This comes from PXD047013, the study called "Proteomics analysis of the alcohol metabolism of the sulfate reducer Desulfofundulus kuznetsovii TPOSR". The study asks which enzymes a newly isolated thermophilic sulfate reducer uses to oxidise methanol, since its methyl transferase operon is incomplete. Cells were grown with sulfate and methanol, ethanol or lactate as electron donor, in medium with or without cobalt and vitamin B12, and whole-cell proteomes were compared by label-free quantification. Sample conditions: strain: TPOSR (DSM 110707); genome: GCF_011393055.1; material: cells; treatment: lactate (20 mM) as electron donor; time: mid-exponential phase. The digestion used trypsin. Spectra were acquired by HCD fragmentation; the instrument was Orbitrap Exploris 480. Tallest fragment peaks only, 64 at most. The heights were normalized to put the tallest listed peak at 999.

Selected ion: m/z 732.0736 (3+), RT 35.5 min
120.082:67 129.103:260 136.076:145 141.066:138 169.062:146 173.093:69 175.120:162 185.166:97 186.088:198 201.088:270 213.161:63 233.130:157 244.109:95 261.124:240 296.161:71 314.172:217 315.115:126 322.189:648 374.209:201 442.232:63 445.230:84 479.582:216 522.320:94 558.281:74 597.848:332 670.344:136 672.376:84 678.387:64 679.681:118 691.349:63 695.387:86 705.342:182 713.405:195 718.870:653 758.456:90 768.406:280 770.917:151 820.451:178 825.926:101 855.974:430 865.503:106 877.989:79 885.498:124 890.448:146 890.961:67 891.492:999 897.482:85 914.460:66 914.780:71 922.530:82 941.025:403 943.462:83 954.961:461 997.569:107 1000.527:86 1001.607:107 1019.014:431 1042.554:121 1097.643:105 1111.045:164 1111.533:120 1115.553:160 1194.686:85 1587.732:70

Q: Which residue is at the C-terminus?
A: Arginine, written R.

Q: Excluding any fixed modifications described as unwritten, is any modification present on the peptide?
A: None to report.

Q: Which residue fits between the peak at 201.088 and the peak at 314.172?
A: The distance between the peaks is 113.084, which fits the residue mass of leucine or isoleucine (L/I), 113.084.

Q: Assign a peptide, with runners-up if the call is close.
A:
1. EALVAAVDGRLVDLSYPLHR | 99%

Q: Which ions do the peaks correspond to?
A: imm(Y) = 136.076, a2 = 173.093, y1 = 175.120, b2 = 201.088, b3-H2O = 296.161, b3 = 314.172, internal-YPL = 374.209, y4 = 522.320, b12 2+ = 597.848, y12 2+ = 713.405, y13 2+ = 770.917, y14 2+ = 820.451, y15 2+ = 855.974, y7 = 885.498, y16 2+ = 891.492, y17 2+ = 941.025, y18 2+ = 997.569, y8 = 1000.527, b12 = 1194.686

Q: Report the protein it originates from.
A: Threonine--tRNA ligase (thrS, A0A1M6F7E6, Desulfofundulus thermosubterraneus), residues 34 to 53.

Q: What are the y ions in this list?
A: y1, y4, y7, y8, y12, y13, y14, y15, y16, y17 and y18.

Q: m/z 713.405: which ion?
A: You are looking at y12 2+ at m/z 713.405, which corresponds to the last 12 residues (GRLVDLSYPLHR), charge 2+.